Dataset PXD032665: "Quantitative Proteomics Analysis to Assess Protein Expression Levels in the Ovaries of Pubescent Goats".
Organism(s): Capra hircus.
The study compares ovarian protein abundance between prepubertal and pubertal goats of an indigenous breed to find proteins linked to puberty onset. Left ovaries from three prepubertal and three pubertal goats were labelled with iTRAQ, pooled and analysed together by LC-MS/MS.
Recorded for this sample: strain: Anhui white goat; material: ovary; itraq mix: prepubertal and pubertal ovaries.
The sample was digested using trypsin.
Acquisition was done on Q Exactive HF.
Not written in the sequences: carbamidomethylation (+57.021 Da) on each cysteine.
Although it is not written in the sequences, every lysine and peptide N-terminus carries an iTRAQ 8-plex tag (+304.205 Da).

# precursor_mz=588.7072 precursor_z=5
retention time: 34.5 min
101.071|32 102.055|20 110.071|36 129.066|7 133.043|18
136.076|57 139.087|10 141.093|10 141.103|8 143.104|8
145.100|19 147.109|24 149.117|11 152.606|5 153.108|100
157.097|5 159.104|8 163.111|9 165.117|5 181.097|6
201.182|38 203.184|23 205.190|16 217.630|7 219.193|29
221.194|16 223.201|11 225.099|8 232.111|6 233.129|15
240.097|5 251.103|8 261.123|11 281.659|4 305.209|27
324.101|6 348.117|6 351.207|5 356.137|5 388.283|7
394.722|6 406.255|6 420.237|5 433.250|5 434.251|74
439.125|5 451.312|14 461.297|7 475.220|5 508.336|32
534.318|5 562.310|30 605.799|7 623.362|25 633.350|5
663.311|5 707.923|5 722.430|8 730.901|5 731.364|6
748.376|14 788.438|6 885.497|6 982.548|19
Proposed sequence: EQADYCVSHMKPYVDGK 99%
PTMs: only the fixed ones; Calculated monoisotopic mass: 2938.5085 Da; Error: -3.0 ppm; Bond coverage: 11 of 16; Observed mass: 2938.500 Da
Identified fragments:
b1	434.251
immonium Y	136.076
immonium H	110.071
y2	508.336
immonium Q	101.071
b2	562.310
whole tag	305.209
y3	623.362
immonium E	102.055
y6	982.548
immonium C(cam)	133.043
b4	748.376
y1	451.312
y4	722.430
a1	406.255
y5	885.497
internal SHMK	788.438
y7(2+)	707.923
internal SHM	356.137
internal DYC	439.125
a2	534.318
b3	633.350